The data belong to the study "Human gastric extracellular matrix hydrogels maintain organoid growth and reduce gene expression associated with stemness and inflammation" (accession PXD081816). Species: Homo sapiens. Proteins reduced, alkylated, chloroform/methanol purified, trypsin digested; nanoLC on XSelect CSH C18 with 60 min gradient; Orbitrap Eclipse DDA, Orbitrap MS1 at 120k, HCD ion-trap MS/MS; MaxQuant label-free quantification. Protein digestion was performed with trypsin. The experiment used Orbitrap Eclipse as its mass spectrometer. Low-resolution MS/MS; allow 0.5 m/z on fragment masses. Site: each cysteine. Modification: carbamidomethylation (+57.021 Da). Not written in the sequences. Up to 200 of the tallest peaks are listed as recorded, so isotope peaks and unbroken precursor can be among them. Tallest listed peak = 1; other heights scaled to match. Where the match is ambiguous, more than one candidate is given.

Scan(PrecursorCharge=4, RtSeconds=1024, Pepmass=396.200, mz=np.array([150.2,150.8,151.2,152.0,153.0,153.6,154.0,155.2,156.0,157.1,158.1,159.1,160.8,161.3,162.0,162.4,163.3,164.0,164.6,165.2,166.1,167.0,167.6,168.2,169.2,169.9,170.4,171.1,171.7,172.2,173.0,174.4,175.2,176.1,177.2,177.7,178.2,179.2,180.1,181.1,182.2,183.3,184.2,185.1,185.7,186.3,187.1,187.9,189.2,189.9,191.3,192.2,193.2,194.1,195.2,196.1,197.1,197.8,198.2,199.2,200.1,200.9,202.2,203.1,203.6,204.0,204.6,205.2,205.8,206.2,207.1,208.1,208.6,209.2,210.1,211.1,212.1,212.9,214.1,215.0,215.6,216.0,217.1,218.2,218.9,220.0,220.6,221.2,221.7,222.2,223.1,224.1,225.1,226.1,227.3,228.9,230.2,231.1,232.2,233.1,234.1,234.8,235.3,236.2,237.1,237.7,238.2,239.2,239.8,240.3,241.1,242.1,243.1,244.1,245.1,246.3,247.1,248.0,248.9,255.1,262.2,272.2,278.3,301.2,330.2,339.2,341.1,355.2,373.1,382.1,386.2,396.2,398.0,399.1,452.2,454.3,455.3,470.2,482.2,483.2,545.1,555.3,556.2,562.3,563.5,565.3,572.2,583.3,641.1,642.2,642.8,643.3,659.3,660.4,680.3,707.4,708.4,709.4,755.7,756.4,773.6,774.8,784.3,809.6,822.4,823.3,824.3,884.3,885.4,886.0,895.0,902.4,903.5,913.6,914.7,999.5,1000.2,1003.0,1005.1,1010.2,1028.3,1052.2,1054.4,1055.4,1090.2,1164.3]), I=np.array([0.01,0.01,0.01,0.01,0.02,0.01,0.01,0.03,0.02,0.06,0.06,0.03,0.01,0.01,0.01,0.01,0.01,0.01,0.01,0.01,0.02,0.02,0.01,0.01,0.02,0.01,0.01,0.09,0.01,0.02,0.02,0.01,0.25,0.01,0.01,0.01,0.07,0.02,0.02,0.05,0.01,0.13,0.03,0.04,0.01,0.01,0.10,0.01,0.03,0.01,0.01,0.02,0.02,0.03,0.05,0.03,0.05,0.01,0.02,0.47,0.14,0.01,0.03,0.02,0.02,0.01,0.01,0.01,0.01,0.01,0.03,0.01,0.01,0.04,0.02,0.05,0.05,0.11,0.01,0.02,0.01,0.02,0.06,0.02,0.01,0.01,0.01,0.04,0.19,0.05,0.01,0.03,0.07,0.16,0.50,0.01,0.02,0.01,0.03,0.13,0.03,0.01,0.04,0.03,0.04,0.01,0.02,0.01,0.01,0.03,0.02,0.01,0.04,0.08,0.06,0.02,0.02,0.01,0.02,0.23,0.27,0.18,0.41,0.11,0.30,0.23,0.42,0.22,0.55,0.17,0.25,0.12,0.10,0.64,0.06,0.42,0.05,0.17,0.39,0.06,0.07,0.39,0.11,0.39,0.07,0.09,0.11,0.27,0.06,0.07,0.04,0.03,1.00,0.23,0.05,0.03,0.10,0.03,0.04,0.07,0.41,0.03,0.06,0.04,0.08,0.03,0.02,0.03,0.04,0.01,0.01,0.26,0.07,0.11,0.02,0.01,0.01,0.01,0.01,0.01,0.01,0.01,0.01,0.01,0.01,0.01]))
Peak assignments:
m/z 175.2: y1 +R
m/z 262.2: y2 +S
m/z 399.1: y3 +H
m/z 562.3: y4 +Y
m/z 659.3: y5 +P
m/z 330.2: y5^2
m/z 902.4: y7 +EN
m/z 217.1: b2 +TD
m/z 373.1: b3 +R
m/z 187.1: b3^2
m/z 583.3: b5 +PL
m/z 680.3: b6 +P
m/z 341.1: b6^2
m/z 157.1: y1-H2O
m/z 158.1: y1-NH3
m/z 382.1: y3-NH3
m/z 355.2: b3-H2O
m/z 565.3: b5-H2O
m/z 189.2: a2
m/z 470.2: b4 or b12^3
m/z 563.5: y4 M+1
m/z 660.4: y5 M+1
m/z 903.5: y7 M+1
Rank 1: TDRPLPENPYHSR
Certainty: fairly confident, 90%
Alternatives: QWTQQHLDAADLR (doubtful, 5%)
PTMs: none | Calculated monoisotopic mass: 1580.7696 Da | Share of listed intensity explained: 40% | Bond coverage: 9 of 12 | Precursor neutral mass: 1580.771 Da